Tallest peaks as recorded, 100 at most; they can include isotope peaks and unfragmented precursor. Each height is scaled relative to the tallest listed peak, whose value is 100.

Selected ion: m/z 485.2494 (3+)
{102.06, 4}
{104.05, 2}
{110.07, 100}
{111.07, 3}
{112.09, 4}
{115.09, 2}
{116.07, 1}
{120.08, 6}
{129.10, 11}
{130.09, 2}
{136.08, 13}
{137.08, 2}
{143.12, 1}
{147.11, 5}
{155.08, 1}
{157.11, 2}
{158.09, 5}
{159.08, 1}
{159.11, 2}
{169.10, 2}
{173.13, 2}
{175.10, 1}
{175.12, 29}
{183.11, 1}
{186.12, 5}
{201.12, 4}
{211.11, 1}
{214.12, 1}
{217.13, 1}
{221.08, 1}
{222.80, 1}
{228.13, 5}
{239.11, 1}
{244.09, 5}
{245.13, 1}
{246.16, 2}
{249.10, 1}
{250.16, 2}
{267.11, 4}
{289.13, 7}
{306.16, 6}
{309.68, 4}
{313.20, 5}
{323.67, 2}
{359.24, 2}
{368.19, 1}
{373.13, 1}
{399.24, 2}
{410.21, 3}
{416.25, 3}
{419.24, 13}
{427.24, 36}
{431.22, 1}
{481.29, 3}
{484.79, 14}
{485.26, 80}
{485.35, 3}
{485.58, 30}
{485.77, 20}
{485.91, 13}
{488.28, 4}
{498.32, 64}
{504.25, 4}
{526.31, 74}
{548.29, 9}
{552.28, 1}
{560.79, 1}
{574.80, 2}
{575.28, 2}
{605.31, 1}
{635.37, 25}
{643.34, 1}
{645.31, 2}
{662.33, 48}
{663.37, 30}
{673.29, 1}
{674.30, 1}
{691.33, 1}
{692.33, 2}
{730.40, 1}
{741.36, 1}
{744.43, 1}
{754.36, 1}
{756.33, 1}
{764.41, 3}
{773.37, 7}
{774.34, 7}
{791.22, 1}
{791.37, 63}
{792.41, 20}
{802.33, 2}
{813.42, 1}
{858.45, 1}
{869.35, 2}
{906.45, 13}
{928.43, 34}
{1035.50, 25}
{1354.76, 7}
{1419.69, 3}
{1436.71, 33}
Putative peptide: RGVNVHENEIMR
Confidence: 99%
Theoretical neutral mass: 1452.7256 Da
Error: +0.5 ppm
Protein: Coronin (SMACR_02227, A0A8S8ZN49)
Neutral mass: 1452.726 Da
Peak identities:
102.06: imm E
104.05: imm M
110.07: imm H
111.07: imm H 13C
112.09: imm R-NH3
157.11: y1-H2O
158.09: y1-NH3
175.12: y1
214.12: b4++
239.11: int HE-CO
244.09: int EN
245.13: int IM
249.10: int HE-H2O
267.11: int HE
289.13: y2-NH3
306.16: y2
313.20: b3
323.67: b6-NH3++
373.13: int ENE
410.21: b4-NH3
419.24: y3
427.24: b4
498.32: a5
526.31: b5
548.29: y4
574.80: b10++
635.37: a6
645.31: y5-NH3
662.33: y5
663.37: b6
764.41: a7
773.37: y6-H2O
774.34: y6-NH3
791.37: y6
792.41: b7
906.45: b8
928.43: y7
1035.50: b9

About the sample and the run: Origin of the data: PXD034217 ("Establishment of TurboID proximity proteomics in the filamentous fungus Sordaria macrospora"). The sample material stems from Sordaria macrospora. The sample: material: mycelium; medium: Sordaria Westergaard's medium with 50 nM biotin and 40 mg/L arginine; time: 4 days growth; treatment: biotin boost 10 µM, 30 min; extract: biotin affinity purification (Strep-Tactin). Enzyme used for proteolysis: trypsin. Mass spectrometer used: Q Exactive HF. Fragment m/z values are singly charged equivalents where a charge could be assigned, and as recorded otherwise.